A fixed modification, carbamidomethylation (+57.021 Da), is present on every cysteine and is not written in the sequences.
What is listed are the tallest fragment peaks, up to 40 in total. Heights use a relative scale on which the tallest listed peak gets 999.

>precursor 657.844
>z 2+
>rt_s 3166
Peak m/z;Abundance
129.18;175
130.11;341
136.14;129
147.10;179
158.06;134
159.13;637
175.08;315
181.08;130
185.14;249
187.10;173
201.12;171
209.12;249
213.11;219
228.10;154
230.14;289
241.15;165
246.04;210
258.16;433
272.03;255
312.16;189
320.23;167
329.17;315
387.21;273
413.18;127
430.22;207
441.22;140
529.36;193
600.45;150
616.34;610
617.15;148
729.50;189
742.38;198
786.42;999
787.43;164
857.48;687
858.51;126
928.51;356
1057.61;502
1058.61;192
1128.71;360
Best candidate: WAEAAGISVTPGR
Assignment confidence: near certain, 99%
Lower-ranked matches: nothing close
Mods: none
Elemental formula: C58H91N17O18
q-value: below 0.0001
Protein match: SnoaL-like domain-containing protein (MSMEG_0683, A0QQA3)
Residues: 50-62
Peak identities:
175.08	y1
329.17	y3
616.34	y6
729.50	y7
857.48	y9
928.51	y10
1057.61	y11
1128.71	y12
258.16	b2
387.21	b3
158.06	y1-NH3
312.16	y3-NH3
413.18	y4-NH3
241.15	b2-NH3
441.22	b4-NH3
230.14	a2
430.22	y4 or a4
529.36	y5 or b5
786.42	y8 or b8
617.15	y6 isotope
858.51	y9 isotope
1058.61	y11 isotope

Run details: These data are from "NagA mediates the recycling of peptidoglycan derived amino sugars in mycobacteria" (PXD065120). The origin of the sample is Mycolicibacterium smegmatis. Sample details: material: whole cells; medium: Middlebrook 7H9; time: mid-exponential phase (OD600 0.8); genotype: nagA deletion mutant. The enzyme used for digestion was trypsin. Run on Orbitrap Fusion. Fragment masses are of low resolution, good to about 0.5 m/z.